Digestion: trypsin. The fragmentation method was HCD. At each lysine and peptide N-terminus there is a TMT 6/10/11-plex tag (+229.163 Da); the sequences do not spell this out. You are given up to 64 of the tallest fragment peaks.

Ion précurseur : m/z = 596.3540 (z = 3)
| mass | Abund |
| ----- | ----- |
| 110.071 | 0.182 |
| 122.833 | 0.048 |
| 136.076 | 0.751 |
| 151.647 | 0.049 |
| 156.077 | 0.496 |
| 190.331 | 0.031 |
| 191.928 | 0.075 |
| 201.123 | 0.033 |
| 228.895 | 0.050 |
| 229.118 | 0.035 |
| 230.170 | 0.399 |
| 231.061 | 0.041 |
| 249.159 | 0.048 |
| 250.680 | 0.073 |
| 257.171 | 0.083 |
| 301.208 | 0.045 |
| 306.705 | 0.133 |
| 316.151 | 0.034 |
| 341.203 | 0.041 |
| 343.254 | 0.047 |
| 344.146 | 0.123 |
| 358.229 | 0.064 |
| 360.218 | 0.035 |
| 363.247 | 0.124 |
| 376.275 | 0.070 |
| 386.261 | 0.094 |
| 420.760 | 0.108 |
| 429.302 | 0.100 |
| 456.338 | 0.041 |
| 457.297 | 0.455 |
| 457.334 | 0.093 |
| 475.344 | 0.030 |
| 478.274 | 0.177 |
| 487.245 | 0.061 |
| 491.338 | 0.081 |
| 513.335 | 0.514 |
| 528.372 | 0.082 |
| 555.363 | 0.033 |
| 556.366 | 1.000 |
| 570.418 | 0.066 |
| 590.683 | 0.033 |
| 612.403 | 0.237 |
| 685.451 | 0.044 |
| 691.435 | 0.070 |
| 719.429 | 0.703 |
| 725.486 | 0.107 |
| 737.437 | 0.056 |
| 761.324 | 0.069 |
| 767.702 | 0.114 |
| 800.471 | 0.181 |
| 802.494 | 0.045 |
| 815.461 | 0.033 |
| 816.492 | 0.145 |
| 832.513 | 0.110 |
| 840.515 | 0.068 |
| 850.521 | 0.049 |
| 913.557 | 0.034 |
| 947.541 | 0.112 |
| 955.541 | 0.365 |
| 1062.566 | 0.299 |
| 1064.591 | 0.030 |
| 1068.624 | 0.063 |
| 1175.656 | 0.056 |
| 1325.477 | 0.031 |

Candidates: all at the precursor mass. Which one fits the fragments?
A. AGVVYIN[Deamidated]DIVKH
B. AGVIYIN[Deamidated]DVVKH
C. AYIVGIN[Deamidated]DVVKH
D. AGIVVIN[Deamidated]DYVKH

Answer A: AGVVYIN[Deamidated]DIVKH. Ion types: b and y; matched: 22 for A, 10 for B, 8 for C and 9 for D.

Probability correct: 99%
Ion assignments: 110.071 imm(H); 136.076 imm(Y); 156.077 y1; 201.123 int. IN[Deamidated]-CO; 229.118 int. IN[Deamidated]; 230.170 tag ion; 231.061 int. N[Deamidated]D; 257.171 y2 2+; 301.208 b1; 306.705 y3 2+; 344.146 int. IN[Deamidated]D; 358.229 b2; 363.247 y4 2+; 420.760 y5 2+; 429.302 a3; 457.297 b3; 457.334 int. VK; 478.274 y6 2+; 513.335 y2; 528.372 a4; 556.366 b4; 570.418 int. IVK; 590.683 precursor-NH3 3+; 612.403 y3; 691.435 a5; 719.429 b5; 725.486 y4; 816.492 b11 2+; 832.513 b6; 840.515 y5; 947.541 b7; 955.541 y6; 1062.566 b8; 1068.624 y7; 1175.656 b9